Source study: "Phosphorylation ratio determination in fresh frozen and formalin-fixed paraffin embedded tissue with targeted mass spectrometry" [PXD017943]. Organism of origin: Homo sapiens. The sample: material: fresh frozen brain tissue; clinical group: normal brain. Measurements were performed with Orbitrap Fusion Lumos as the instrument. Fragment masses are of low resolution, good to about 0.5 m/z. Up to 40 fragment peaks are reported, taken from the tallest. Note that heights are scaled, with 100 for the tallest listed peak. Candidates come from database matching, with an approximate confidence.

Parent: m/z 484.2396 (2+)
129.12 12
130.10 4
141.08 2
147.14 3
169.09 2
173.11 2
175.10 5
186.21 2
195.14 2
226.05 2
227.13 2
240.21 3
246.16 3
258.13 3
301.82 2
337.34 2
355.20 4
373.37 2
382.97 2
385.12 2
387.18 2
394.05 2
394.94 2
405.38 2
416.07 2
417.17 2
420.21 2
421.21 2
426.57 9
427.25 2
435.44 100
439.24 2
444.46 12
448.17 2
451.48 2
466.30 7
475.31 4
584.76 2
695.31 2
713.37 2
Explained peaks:
a1: 129.12
y1: 175.10
y2: 246.16
a2: 258.13
y3: 427.25
prec-H3PO4^2: 435.44
prec-H2O^2: 475.31
b7-H3PO4: 695.31
y7-H3PO4: 713.37
Proposed sequence: REAALT(+79.97)AR, 85%
Modified residues: phosphorylation on T6
Calculated monoisotopic mass: 966.4648 Da
Cleavages seen: 3 of 7
Protein: Complement component C1q receptor (CD93, Q9NPY3)
Position in protein: 82-89
Taxon: Homo sapiens
Observed mass: 966.465 Da